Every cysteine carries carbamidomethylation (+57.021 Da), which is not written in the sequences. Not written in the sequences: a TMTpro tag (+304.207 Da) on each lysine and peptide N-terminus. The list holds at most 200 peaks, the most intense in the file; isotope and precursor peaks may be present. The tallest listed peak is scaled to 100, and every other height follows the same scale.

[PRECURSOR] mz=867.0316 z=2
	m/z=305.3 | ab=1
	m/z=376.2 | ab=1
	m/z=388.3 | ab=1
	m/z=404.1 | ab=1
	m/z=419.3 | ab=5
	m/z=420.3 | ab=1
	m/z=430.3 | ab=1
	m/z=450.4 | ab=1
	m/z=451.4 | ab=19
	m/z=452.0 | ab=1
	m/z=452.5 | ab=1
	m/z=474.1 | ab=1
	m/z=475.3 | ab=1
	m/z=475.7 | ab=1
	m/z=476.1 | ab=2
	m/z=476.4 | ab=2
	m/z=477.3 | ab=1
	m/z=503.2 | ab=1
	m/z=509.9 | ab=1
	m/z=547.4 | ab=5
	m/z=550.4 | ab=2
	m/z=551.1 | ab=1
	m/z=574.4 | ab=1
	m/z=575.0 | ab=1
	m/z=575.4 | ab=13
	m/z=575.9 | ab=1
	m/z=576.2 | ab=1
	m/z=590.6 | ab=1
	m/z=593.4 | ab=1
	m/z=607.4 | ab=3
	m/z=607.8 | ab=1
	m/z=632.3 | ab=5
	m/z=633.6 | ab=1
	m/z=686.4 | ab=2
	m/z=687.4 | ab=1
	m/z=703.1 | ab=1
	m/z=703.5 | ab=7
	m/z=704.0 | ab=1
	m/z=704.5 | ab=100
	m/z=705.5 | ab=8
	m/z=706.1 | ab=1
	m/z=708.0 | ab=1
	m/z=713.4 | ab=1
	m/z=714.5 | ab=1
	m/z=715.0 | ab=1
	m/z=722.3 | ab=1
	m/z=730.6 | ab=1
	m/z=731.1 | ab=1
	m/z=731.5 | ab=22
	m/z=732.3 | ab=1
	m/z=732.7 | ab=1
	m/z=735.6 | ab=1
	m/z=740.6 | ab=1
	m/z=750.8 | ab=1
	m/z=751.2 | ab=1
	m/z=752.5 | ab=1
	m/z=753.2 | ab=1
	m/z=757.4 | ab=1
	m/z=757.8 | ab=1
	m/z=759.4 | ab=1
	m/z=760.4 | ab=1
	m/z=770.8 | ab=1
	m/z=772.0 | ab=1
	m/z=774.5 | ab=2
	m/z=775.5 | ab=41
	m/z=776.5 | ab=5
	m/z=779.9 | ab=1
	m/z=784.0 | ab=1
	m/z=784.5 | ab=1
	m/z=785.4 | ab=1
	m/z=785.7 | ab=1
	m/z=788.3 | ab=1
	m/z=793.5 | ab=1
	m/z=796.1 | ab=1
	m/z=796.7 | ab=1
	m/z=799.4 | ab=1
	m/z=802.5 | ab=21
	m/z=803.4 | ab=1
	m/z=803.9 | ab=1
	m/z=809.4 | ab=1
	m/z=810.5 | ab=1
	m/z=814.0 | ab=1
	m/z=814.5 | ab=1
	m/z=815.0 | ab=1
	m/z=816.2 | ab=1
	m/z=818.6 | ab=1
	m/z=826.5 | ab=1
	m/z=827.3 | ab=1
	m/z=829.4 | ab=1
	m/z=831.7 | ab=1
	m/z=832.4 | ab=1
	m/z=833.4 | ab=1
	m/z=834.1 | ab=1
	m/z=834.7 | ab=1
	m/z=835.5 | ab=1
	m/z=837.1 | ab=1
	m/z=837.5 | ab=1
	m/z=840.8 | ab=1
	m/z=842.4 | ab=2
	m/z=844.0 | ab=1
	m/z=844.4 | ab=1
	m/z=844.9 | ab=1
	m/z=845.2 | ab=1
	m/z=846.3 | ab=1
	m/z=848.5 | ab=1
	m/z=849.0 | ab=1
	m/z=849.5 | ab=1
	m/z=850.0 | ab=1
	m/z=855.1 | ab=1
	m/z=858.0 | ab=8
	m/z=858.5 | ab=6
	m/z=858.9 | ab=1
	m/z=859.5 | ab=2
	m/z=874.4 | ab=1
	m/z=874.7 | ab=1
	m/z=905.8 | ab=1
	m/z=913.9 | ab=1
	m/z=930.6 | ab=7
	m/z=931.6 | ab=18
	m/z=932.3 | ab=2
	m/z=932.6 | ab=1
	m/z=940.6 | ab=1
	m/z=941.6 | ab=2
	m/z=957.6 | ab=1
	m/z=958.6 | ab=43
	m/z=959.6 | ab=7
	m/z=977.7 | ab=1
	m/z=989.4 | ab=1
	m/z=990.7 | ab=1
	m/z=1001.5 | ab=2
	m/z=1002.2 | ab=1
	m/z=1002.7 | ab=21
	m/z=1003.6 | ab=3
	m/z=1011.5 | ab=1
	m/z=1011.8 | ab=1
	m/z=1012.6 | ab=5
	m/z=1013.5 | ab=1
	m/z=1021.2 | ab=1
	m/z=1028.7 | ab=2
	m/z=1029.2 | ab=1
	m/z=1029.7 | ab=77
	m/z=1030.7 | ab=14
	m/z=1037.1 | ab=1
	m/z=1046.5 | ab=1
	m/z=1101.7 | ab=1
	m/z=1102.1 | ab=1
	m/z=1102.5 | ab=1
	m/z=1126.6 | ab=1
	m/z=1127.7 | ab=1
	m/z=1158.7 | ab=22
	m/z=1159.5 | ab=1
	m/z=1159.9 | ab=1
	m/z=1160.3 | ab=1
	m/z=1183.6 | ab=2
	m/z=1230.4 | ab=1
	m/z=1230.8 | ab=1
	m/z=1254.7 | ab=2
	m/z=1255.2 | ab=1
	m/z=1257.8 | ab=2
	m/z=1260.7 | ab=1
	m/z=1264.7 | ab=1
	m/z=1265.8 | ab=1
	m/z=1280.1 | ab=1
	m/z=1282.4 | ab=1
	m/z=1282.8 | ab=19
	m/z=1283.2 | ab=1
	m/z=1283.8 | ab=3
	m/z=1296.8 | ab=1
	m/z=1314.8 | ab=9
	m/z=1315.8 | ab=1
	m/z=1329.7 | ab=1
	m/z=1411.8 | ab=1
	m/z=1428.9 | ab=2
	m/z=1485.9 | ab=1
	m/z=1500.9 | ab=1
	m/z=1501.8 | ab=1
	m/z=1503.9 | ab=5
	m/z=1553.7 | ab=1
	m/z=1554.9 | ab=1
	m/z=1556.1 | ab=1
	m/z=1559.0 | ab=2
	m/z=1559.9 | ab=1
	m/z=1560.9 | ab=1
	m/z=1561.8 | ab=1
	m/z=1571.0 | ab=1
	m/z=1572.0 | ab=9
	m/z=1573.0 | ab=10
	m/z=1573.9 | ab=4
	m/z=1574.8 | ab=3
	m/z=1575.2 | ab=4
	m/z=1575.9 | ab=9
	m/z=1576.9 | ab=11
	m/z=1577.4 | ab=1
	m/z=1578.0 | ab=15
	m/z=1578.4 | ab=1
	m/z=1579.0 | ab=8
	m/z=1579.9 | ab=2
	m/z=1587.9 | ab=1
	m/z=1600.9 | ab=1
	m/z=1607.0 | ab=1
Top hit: NGVGVAGVAPGVK
Confidence: high, 99%
Lower-ranked matches: nothing close
Chemical formula: C65[13C]14H135N17[15N]4O21 | Theoretical neutral mass: 1732.0492 Da | Error: -0.3 ppm | Explained intensity: 72% | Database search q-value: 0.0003 | From protein: Secreted subtilisin-like protease (KY5_1731, A0A291Q4X0) | Position in protein: 240-252 | Stretches of unproven order: G7-V8, G11-V12
Ion assignments: 451.4 [y1] | 607.4 [y3] | 704.5 [y4] | 775.5 [y5] | 931.6 [y7] | 1002.7 [y8] | 1158.7 [y10] | 1257.8 [y11] | 1314.8 [y12] | 419.3 [b1] | 476.4 [b2] | 575.4 [b3] | 632.3 [b4] | 731.5 [b5] | 802.5 [b6] | 958.6 [b8] | 1029.7 [b9] | 1282.8 [b12] | 1012.6 [b9-NH3] | 547.4 [a3] | 703.5 [a5] | 930.6 [a8] | 858.0 [p-H2O++] | 420.3 [b1 13C] | 477.3 [b2 13C] | 705.5 [y4 13C] | 732.3 [b5 13C] | 776.5 [y5 13C] | 803.4 [b6 13C] | 959.6 [b8 13C] | 1003.6 [y8 13C] | 1013.5 [b9-NH3 13C] | 1030.7 [b9 13C] | 1315.8 [y12 13C]

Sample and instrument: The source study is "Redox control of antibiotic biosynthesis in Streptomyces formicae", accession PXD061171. Species: Streptomyces formicae. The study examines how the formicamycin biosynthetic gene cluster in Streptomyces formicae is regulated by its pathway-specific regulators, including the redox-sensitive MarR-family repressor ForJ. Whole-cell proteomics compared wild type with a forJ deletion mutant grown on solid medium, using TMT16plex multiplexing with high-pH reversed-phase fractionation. Sample details: material: whole-cell biomass; medium: SFM agar; time: 5 days growth. Digestion protease: trypsin. Acquisition: CID on Orbitrap Eclipse. Low-resolution MS/MS; allow 0.5 m/z on fragment masses.